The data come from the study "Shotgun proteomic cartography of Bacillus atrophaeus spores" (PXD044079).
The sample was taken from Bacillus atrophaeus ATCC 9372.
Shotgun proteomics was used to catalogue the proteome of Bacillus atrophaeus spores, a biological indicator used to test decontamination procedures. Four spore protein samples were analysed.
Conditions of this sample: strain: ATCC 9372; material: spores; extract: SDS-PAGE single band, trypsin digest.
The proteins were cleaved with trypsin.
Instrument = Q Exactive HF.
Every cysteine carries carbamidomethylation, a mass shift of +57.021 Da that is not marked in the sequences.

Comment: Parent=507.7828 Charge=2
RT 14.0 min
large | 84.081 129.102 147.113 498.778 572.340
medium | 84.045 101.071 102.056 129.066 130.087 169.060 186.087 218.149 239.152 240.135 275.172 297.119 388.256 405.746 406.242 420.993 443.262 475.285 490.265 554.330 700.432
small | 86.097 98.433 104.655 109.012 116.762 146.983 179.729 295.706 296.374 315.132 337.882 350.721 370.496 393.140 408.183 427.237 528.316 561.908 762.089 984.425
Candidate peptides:
1. EGQKPSIGAK 99%
Calculated monoisotopic mass: 1013.5506 Da
Precursor error: +0.5 ppm
Matched intensity: 83%
Bonds covered: 8 of 9
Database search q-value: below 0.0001
Species: Bacillus atrophaeus
Measured neutral mass: 1013.551 Da
Order taken from the database: G2-Q3
What each peak is:
* 84.05 = imm. E-H2O
* 84.08 = imm. K-NH3
* 86.10 = imm. L/I
* 101.07 = imm. Q
* 102.06 = a1
* 129.07 = internal GA
* 129.10 = y1-H2O
* 130.09 = y1-NH3
* 147.11 = y1
* 169.06 = b2-H2O
* 186.09 = internal GQ
* 218.15 = y2
* 275.17 = y3
* 297.12 = b3-H2O
* 315.13 = b3
* 350.72 = y7 2+
* 388.26 = y4
* 405.75 = y8-H2O 2+
* 406.24 = y8-NH3 2+
* 443.26 = y9 2+
* 475.29 = y5
* 498.78 = parent-H2O 2+
* 554.33 = y6-H2O
* 572.34 = y6
* 700.43 = y7